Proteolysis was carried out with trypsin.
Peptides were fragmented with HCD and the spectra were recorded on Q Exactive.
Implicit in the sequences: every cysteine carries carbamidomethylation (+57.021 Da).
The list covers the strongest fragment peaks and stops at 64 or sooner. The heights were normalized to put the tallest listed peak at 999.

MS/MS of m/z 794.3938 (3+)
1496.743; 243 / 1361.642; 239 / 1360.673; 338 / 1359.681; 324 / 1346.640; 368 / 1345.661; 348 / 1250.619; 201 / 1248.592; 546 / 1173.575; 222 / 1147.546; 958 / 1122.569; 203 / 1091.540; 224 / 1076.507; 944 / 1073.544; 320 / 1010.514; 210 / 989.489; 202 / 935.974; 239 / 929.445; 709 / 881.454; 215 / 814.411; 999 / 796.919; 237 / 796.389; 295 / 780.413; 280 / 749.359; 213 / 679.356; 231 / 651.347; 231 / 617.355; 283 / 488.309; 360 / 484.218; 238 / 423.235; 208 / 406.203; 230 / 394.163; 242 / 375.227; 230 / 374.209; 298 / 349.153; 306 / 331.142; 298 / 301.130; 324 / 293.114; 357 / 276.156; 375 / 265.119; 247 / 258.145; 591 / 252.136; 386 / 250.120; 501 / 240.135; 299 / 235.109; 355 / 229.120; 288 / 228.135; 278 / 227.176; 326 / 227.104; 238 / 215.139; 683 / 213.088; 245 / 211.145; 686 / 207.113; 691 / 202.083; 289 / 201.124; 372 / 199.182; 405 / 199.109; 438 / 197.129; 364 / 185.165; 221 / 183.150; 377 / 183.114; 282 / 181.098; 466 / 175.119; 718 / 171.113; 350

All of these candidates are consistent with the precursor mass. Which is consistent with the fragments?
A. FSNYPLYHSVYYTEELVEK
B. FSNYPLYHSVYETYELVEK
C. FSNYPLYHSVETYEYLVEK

The answer is B, FSNYPLYHSVYETYELVEK. The matched b and y ions number 10 for A, 12 for B and 9 for C.

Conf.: secure, 99%
Peak identities:
a2 207.113
b2 235.109
y2-H2O 258.145
y2 276.156
b3-H2O 331.142
b3 349.153
internal YPL 374.209
y3 375.227
internal YET 394.163
internal YEL 406.203
y4 488.309
y5 617.355
y6 780.413
y7 881.454
y8 1010.514
y9 1173.575
y11 1359.681
y11 isotope 1360.673
y12 1496.743